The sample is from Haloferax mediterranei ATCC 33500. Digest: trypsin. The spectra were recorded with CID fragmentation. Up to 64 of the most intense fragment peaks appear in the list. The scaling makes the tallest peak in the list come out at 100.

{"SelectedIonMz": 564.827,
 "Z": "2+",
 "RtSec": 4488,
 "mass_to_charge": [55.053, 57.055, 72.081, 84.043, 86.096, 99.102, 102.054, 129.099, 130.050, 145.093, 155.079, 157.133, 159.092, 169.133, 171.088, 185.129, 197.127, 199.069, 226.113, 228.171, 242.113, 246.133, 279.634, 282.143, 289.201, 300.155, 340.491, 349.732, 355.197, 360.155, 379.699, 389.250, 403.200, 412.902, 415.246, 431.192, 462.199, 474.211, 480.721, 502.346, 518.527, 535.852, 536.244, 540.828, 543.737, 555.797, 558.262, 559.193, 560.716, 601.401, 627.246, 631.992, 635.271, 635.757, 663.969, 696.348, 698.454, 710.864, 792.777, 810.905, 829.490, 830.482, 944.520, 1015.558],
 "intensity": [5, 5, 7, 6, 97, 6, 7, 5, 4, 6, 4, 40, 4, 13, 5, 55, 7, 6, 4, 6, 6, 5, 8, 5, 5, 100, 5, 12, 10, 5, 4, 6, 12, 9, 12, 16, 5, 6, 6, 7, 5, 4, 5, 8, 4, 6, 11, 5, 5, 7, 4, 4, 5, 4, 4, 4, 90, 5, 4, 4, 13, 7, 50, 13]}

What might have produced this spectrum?
* LADMPVLTIR [firm, 99%]

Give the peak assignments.
389.250 → y3
601.401 → y5
698.454 → y6
349.732 → y6^2+
829.490 → y7
415.246 → y7^2+
944.520 → y8
1015.558 → y9
185.129 → b2
300.155 → b3
431.192 → b4
282.143 → b3-H2O
157.133 → a2
403.200 → a4
169.133 → int(PV-CO)
197.127 → int(PV)
72.081 → immonium V
86.096 → immonium L/I